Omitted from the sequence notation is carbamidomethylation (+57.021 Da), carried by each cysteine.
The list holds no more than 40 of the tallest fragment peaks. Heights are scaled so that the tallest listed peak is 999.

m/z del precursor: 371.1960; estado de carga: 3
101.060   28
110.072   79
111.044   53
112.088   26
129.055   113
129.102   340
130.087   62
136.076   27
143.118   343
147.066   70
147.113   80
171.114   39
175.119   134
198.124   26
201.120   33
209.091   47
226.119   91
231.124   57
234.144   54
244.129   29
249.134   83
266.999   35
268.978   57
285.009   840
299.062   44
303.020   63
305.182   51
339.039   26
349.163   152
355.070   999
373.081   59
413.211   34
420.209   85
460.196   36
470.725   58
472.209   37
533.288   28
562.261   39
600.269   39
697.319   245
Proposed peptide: KHPTDLDASK [good, 90%]
Mods: none; Calculated monoisotopic mass: 1110.5669 Da; Matched intensity: 19%; Bond coverage: 5 of 9; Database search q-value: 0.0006; Measured neutral mass: 1110.566 Da; Order not fixed by the main ion series: K1-D5
Annotation: 110.072 is imm H, 129.102 is y(1)-18, 130.087 is y(1)-17, 147.113 is y(1), 234.144 is y(2), 249.134 is b(2)-17, 305.182 is y(3), 420.209 is y(4), 533.288 is y(5), 562.261 is b(5)-17

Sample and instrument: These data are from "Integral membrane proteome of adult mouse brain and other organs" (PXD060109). The sample under study is from Mus musculus. Protease: trypsin.